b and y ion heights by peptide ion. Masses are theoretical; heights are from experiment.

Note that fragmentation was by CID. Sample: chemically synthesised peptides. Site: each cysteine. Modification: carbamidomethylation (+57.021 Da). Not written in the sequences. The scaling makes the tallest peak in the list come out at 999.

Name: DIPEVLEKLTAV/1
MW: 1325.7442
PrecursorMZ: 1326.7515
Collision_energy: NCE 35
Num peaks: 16
403.26 1 y4
455.21 16 b4
531.35 52 y5
554.28 84 b5
660.39 35 y6
667.37 101 b6
773.48 32 y7
796.41 227 b7
872.55 30 y8
924.50 119 b8
1001.59 11 y9
1037.59 999 b9
1098.64 165 y10
1138.64 572 b10
1209.67 825 b11
1211.72 139 y11

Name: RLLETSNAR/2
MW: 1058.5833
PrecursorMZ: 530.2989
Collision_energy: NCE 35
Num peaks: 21
175.12 208 y1
224.12 1 y4²⁺
246.16 35 y2
270.19 50 b2
307.19 9 b5²⁺
339.16 27 y6²⁺
360.20 24 y3
383.28 171 b3
407.72 19 b7²⁺
443.24 91 b8²⁺
447.23 90 y4
452.25 19 y8²⁺
512.32 999 b4
548.28 704 y5
613.37 185 b5
677.32 153 y6
700.40 165 b6
790.41 396 y7
814.44 343 b7
885.48 458 b8
903.49 672 y8

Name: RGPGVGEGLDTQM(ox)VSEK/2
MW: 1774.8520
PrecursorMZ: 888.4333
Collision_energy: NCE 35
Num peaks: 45
276.16 13 y2
311.18 3 b3
363.19 137 y3
368.20 16 b4
412.22 5 b9²⁺
462.26 66 y4
467.27 66 b5
469.74 9 b10²⁺
477.22 2 y8²⁺
520.26 19 b11²⁺
524.29 29 b6
533.76 4 y9²⁺
562.27 4 y10²⁺
584.29 38 b12²⁺
609.29 44 y5
653.34 226 b7
655.30 11 y12²⁺
657.81 130 b13²⁺
704.83 9 y13²⁺
707.34 59 b14²⁺
710.36 47 b8
733.35 17 y14²⁺
737.35 23 y6
750.86 23 b15²⁺
781.87 24 y15²⁺
810.38 14 y16²⁺
815.38 63 b16²⁺
823.44 152 b9
838.40 490 y7
938.47 999 b10
953.42 42 y8
1039.52 102 b11
1066.51 11 y9
1123.53 148 y10
1167.58 250 b12
1252.57 13 y11
1309.59 35 y12
1314.61 110 b13
1408.66 8 y13
1413.68 232 b14
1465.68 4 y14
1500.71 78 b15
1562.74 19 y15
1619.76 29 y16
1629.75 99 b16

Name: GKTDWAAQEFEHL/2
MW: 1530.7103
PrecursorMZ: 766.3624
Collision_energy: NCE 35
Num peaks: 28
269.16 202 y2
287.17 41 b3
330.16 13 b6²⁺
398.20 106 y3
402.20 267 b4
437.21 9 y7²⁺
494.23 10 b9²⁺
545.27 361 y4
565.77 24 y9²⁺
588.28 274 b5
623.28 49 y10²⁺
632.29 29 b11²⁺
659.31 332 b6
674.31 338 y5
700.82 999 b12²⁺
730.35 331 b7
737.85 132 y12²⁺
802.37 299 y6
858.41 195 b8
873.41 881 y7
944.45 865 y8
987.45 310 b9
1130.53 667 y9
1134.52 165 b10
1245.55 347 y10
1263.56 501 b11
1346.60 479 y11
1400.62 4 b12

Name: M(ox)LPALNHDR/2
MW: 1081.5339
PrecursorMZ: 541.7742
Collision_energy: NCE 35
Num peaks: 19
175.12 35 y1
261.13 125 b2
271.13 1 y4²⁺
290.15 19 y2
327.67 6 y5²⁺
358.18 14 b3
363.19 9 y6²⁺
397.20 3 b7²⁺
411.71 837 y7²⁺
427.20 34 y3
429.22 33 b4
468.26 13 y8²⁺
654.33 57 y5
656.34 11 b6
725.37 37 y6
793.40 20 b7
822.42 999 y7
908.43 57 b8
935.51 19 y8

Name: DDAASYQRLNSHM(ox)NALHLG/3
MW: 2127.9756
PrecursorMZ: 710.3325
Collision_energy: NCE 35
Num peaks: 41
231.06 56 b2
302.10 106 b3
326.18 70 y3
373.14 59 b4
386.19 8 y7²⁺
439.27 32 y4
454.72 37 y8²⁺
460.17 28 b5
498.24 51 y9²⁺
510.30 39 y5
510.74 39 b9²⁺
555.26 45 y10²⁺
567.76 15 b10²⁺
611.28 46 b11²⁺
624.35 128 y6
679.81 210 b12²⁺
751.29 31 b7
753.88 163 y13²⁺
771.38 109 y7
810.35 66 b14²⁺
835.41 245 y14²⁺
845.87 134 b15²⁺
878.93 663 y15²⁺
902.41 999 b16²⁺
907.39 30 b8
908.44 41 y8
914.45 349 y16²⁺
949.97 155 y17²⁺
970.94 676 b17²⁺
995.47 33 y9
1007.48 9 y18²⁺
1020.47 31 b9
1109.52 31 y10
1134.52 41 b10
1221.55 21 b11
1222.60 29 y11
1358.61 9 b12
1378.70 1 y12
1506.76 1 y13
1690.72 1 b15
1803.81 2 b16

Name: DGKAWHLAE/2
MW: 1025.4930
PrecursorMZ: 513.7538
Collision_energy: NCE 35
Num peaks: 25
148.06 27 y1
173.06 34 b2
186.60 11 b4²⁺
219.10 198 y2
235.12 10 y4²⁺
279.64 4 b5²⁺
301.15 38 b3
328.16 1 y5²⁺
332.18 96 y3
348.17 297 b6²⁺
363.68 9 y6²⁺
372.19 96 b4
404.71 578 b7²⁺
427.73 81 y7²⁺
440.23 999 b8²⁺
456.24 736 y8²⁺
469.24 286 y4
558.27 167 b5
655.32 171 y5
695.33 389 b6
726.36 183 y6
808.41 355 b7
854.45 20 y7
879.45 74 b8
911.47 9 y8

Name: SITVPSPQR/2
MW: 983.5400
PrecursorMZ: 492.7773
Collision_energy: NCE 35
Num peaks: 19
175.12 26 y1
201.12 72 b2
244.13 6 y4²⁺
292.66 33 y5²⁺
302.17 54 b3
303.18 19 y2
342.20 9 y6²⁺
392.72 65 y7²⁺
400.23 21 y3
401.24 300 b4
449.26 11 y8²⁺
487.26 18 y4
498.29 3 b5
584.32 999 y5
585.32 305 b6
682.38 4 b7
683.38 49 y6
784.43 202 y7
810.44 16 b8